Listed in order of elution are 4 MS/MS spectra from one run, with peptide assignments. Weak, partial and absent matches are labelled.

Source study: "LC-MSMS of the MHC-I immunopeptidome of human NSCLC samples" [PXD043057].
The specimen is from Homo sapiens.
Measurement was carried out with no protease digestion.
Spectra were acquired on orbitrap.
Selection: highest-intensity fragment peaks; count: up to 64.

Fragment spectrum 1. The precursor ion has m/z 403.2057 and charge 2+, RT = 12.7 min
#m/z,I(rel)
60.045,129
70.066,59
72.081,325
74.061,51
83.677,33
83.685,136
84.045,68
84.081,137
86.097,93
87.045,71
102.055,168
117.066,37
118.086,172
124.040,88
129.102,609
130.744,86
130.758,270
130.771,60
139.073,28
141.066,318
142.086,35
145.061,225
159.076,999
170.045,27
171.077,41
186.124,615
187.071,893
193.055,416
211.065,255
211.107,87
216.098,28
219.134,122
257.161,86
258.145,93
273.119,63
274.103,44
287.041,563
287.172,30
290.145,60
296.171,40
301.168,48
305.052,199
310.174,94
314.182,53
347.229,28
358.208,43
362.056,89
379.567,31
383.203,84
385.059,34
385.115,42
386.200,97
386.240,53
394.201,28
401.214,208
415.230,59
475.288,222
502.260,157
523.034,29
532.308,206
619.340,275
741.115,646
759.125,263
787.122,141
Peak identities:
60.045  immonium S
72.081  immonium V
74.061  immonium T
84.045  immonium E-18
84.081  immonium K-17
102.055  immonium E
118.086  y1
159.076  a2
187.071  b2
216.098  SGA internal
219.134  y2
257.161  AGK internal
258.145  y6-17^2+
273.119  SGAG internal
274.103  b3
287.172  GKT internal
301.168  y7-18^2+
310.174  y7^2+
314.182  GAGK internal
347.229  y3
358.208  AGKT internal
386.240  y4-18
394.201  precursor-18^2+
475.288  y5
532.308  y6
619.340  y7
Rank 1: GESGAGKTV
Confidence: 0.99
Molecular formula: C32H56N10O14
Order not fixed by the main ion series: G1-E2, A5-G6

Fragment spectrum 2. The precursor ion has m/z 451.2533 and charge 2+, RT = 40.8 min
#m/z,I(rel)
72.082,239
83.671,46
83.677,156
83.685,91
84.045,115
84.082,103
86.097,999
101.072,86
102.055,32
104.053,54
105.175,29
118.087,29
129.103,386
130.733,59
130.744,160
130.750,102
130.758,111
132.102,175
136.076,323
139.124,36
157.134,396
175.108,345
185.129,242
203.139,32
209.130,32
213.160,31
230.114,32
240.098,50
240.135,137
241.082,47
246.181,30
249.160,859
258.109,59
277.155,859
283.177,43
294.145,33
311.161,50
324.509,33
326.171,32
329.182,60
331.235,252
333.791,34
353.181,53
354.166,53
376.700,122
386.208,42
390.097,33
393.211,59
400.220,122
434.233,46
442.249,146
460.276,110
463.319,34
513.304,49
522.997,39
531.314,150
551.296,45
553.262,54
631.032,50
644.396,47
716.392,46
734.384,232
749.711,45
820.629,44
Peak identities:
84.045  immonium E-18
84.082  immonium K-17
86.097  immonium L/I
101.072  a1
102.055  immonium E
132.102  y1
185.129  y2-18
203.139  y2
230.114  a2
240.098  b2-18
241.082  b2-17
258.109  b2
329.182  AEK internal
331.235  y3
353.181  b3-18
354.166  b3-17
376.700  b7-18^2+
400.220  AEKA internal
442.249  precursor-18^2+
460.276  y4
513.304  y5-18
531.314  y5
553.262  b5-18
644.396  y6
Rank 1: QEIAEKAL
Confidence: 0.50
Alternative assignments: QELAEKAL (0.50)
The I/L forms fit the peaks equally well.

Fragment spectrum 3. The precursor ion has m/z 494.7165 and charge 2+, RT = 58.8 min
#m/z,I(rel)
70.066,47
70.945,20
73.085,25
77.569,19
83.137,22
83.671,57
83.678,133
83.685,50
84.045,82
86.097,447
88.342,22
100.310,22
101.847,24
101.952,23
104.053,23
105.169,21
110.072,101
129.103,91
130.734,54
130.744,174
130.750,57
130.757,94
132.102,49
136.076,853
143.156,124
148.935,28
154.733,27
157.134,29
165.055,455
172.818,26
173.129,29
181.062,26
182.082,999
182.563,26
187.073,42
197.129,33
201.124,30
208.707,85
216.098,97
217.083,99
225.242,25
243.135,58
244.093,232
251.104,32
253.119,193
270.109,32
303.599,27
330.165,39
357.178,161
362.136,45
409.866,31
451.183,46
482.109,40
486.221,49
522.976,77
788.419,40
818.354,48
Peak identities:
84.045  immonium E-18
86.097  immonium L/I
136.076  immonium Y
182.082  y1
216.098  a2
217.083  ES internal
243.135  EL internal
244.093  b2
251.104  SY internal
253.119  y2
330.165  LES internal
357.178  b3
451.183  ESYA internal
486.221  b4
Rank 1: NELESYAY
Confidence: 0.75

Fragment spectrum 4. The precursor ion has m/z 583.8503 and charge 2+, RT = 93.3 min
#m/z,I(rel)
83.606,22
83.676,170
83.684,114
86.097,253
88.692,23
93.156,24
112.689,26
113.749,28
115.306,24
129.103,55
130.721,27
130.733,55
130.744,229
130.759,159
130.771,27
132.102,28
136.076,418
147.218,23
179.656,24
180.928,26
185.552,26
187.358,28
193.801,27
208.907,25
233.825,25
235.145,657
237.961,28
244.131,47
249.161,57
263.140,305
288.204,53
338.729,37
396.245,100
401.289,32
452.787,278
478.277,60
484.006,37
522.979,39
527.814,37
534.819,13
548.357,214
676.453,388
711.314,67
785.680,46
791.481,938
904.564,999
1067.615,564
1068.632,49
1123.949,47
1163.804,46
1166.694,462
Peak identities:
86.097  immonium L/I
132.102  y1
136.076  immonium Y
235.145  a2
244.131  DK internal
263.140  b2
288.204  y2
338.729  y5^2+
396.245  y6^2+
401.289  y3
452.787  y7^2+
548.357  y4
676.453  y5
791.481  y6
904.564  y7
1166.694  precursor
Rank 1: VYLDKFIRL
Confidence: 0.99
Molecular formula: C57H91N13O13
Organism: Homo sapiens
Order not fixed by the main ion series: V1-Y2